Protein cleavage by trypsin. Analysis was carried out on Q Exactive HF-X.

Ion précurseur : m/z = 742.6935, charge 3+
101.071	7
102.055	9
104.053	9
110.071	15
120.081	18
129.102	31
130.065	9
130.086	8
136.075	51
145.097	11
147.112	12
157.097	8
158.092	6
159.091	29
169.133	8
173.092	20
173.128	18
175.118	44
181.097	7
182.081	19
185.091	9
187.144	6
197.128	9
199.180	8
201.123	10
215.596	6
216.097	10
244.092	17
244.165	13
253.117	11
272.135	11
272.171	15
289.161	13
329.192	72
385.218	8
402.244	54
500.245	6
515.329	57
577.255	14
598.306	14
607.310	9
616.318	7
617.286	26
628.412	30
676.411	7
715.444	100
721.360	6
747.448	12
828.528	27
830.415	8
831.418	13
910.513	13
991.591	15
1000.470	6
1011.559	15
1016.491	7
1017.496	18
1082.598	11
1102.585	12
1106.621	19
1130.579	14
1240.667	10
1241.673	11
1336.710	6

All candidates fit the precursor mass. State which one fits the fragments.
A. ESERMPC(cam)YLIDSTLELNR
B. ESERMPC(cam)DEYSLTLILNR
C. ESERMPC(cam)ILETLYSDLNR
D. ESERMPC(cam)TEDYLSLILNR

Option D: ESERMPC(cam)TEDYLSLILNR. Count of matched b and y ions: 4 for A, 6 for B, 4 for C and 10 for D.

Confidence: 99%
Explained peaks:
- y1, 175.118
- y2, 289.161
- y3, 402.244
- y4, 515.329
- y5, 628.412
- y6, 715.444
- y7, 828.528
- y8, 991.591
- y9, 1106.621
- y11, 1336.710
- y1-NH3, 158.092
- y2-NH3, 272.135
- y3-NH3, 385.218
- a1, 102.055
- internal LS-CO, 173.128
- internal LS, 201.123
- Imm-M, 104.053
- Imm-Y, 136.075